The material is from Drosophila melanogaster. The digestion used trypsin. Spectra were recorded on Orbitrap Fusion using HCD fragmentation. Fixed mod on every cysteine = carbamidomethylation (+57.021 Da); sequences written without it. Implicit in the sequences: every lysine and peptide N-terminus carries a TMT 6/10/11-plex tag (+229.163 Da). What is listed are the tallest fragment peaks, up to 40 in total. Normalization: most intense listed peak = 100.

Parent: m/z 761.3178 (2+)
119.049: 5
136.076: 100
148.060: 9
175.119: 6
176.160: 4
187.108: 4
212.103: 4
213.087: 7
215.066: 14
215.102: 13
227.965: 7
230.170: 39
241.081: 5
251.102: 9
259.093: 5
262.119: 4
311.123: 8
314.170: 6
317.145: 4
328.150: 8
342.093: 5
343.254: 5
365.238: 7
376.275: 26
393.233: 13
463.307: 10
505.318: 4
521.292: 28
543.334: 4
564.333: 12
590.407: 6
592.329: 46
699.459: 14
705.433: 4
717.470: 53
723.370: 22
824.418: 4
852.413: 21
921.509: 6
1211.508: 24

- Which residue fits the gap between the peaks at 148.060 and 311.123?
  They sit 163.063 apart, and that matches tyrosine (Y) (residue mass 163.063).

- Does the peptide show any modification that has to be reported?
  No, none.

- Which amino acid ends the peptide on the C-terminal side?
  E = glutamate.

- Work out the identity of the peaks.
  136.076 Y immonium
148.060 y1
230.170 cleaved tag
241.081 EE-H2O internal
259.093 EE internal
311.123 y2
365.238 a1
393.233 b1
521.292 b2
564.333 a3
592.329 b3
723.370 b4
824.418 a5
852.413 b5
1211.508 b8

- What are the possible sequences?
    YQAMEEDDYE (confidence 99%)

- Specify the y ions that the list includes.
  y1 and y2.